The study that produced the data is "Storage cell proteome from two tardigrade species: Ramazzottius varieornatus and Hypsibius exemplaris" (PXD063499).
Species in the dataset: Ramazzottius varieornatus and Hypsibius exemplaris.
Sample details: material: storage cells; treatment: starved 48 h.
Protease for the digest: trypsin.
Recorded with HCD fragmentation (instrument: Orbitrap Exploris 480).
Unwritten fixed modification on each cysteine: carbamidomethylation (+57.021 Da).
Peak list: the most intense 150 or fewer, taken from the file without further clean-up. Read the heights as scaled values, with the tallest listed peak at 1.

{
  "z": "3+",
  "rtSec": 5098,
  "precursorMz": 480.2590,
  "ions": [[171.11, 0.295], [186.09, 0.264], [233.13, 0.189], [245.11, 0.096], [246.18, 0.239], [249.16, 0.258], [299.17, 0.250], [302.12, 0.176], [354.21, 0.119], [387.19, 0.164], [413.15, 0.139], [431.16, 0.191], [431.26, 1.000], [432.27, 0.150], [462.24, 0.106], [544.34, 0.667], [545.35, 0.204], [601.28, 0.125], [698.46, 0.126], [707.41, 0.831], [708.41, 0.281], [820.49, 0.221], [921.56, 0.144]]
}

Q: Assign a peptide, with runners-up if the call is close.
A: {"AVESMTLYLGQVK": "almost certain, 99%"}

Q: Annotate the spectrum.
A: 171.11 (b2+); 186.09 (GQ internal); 246.18 (y2+); 299.17 (LGQ internal); 354.21 (y6++); 387.19 (b4+); 431.26 (y4+); 432.27 (y4+ 13C); 462.24 (YLGQ internal); 544.34 (y5+); 545.35 (y5+ 13C); 707.41 (y6+); 708.41 (y6+ 13C); 820.49 (y7+)